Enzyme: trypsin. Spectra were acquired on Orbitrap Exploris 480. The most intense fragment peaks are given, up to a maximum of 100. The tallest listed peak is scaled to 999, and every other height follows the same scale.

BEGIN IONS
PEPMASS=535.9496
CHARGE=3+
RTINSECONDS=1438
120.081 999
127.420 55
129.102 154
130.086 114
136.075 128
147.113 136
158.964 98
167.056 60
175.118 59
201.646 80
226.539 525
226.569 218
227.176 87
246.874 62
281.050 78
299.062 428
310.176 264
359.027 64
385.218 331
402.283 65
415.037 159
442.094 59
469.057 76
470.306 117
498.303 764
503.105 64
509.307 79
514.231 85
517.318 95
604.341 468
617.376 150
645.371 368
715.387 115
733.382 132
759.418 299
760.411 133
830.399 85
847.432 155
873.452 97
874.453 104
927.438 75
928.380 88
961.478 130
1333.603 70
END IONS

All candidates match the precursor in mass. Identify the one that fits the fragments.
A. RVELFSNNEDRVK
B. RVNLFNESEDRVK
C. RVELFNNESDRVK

C
How many b and y ions match? 9 for A, 6 for B and 13 for C.

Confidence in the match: 99%
Assignments:
* 120.08 = b2-NH3²⁺
* 129.10 = y1-H2O
* 130.09 = y1-NH3
* 147.11 = y1
* 201.65 = y3²⁺
* 385.22 = b3
* 402.28 = y3
* 470.31 = a4
* 498.30 = b4
* 517.32 = y4
* 604.34 = y5
* 617.38 = a5
* 645.37 = b5
* 715.39 = y6-H2O
* 733.38 = y6
* 759.42 = b6
* 830.40 = y7-NH3
* 847.43 = y7
* 873.45 = b7
* 874.45 = b7 M+1
* 961.48 = y8